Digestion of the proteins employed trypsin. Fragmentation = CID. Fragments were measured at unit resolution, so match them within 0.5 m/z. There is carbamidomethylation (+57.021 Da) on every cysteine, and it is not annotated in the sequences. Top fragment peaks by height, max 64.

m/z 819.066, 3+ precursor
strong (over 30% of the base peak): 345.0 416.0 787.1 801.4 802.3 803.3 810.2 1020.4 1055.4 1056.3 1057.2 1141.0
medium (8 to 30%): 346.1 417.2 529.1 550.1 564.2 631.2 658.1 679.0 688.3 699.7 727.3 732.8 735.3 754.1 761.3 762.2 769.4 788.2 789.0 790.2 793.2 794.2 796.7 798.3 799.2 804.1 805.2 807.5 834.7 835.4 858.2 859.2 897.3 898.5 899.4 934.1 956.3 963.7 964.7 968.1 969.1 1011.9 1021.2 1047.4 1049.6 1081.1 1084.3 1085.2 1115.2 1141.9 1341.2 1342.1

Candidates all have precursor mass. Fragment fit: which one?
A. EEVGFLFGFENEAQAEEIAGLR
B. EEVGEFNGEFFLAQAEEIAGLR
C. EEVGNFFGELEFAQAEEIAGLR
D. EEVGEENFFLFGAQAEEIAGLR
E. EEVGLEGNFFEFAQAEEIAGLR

EEVGEENFFLFGAQAEEIAGLR (D). How many b and y ions match? 10 for A, 12 for B, 11 for C, 17 for D and 10 for E.

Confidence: high
Ions assigned: {"345.0": "y3", "416.0": "y4", "529.1": "y5", "658.1": "y6", "858.2": "y8", "631.2": "y12++", "761.3": "y14++", "956.3": "y17++", "1049.6": "y19++", "934.1": "b8", "1081.1": "b9", "699.7": "b12++", "735.3": "b13++", "799.2": "b14++", "899.4": "b16++", "963.7": "b17++", "1020.4": "b18++", "1056.3": "b19++", "1084.3": "b20++", "1141.0": "b21++", "787.1": "b7 or y7", "834.7": "y15++ or b15++", "417.2": "y4 M+1"}